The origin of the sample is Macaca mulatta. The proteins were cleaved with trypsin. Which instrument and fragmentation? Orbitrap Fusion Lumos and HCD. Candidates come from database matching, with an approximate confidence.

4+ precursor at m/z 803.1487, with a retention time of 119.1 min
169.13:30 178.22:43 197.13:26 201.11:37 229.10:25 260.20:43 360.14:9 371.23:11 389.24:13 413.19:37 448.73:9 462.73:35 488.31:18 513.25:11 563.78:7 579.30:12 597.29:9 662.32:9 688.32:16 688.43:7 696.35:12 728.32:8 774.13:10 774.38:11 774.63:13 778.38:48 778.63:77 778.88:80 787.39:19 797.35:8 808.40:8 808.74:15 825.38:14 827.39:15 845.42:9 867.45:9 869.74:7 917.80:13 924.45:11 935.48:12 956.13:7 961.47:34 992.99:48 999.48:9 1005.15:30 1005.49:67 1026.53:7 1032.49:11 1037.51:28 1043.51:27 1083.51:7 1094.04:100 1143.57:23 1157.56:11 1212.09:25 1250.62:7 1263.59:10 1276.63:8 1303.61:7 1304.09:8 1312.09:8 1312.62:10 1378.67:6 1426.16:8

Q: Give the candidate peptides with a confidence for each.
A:
- VPMMSLQHVTTPYFRDEELSC[Carbamidomethyl]TVVELK [almost certain, 99%]

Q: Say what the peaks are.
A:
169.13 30 a2
178.22 43 n/a
197.13 26 b2
201.11 37 int(PM-CO)
229.10 25 int(PM)
260.20 43 y2
360.14 9 int(PMM)
371.23 11 y3-H2O
389.24 13 y3
413.19 37 n/a
448.73 9 n/a
462.73 35 b8^2
488.31 18 y4
513.25 11 n/a
563.78 7 n/a
579.30 12 n/a
597.29 9 n/a
662.32 9 y16^3
688.32 16 int(PMMSLQ)
688.43 7 y6
696.35 12 n/a
728.32 8 n/a
774.13 10 n/a
774.38 11 n/a
774.63 13 n/a
778.38 48 y26^4
778.63 77 y26^4 13C
778.88 80 y26^4 13C2
787.39 19 b7
797.35 8 n/a
808.40 8 y20^3
808.74 15 y20^3 13C
825.38 14 n/a
827.39 15 n/a
845.42 9 n/a
867.45 9 n/a
869.74 7 n/a
917.80 13 y23^3
924.45 11 b8
935.48 12 y8
956.13 7 n/a
961.47 34 y24^3
992.99 48 y16^2
999.48 9 n/a
1005.15 30 y25^3
1005.49 67 b9-H2O
1026.53 7 n/a
1032.49 11 n/a
1037.51 28 y26^3
1043.51 27 y17^2
1083.51 7 n/a
1094.04 100 y18^2
1143.57 23 y19^2
1157.56 11 n/a
1212.09 25 y20^2
1250.62 7 n/a
1263.59 10 n/a
1276.63 8 n/a
1303.61 7 b22-NH3^2
1304.09 8 n/a
1312.09 8 b22^2
1312.62 10 n/a
1378.67 6 n/a
1426.16 8 n/a